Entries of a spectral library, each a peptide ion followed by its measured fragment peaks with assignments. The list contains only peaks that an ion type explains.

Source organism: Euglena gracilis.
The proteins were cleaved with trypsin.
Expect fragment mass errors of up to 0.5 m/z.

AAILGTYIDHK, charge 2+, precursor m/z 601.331
228.1  82 [a3]
266.1  70 [y2-18]
284.1  71 [y2]
473.7  82 [y8(2+)]
530.3  88 [y9(2+)]
675.3  92 [y5]
690.4  80 [b7]
776.4  177 [y6]
833.4  999 [y7]
834.4  371 [y7 iso1]
946.5  824 [y8]
1059.6  120 [y9]
Estimated probability: 99%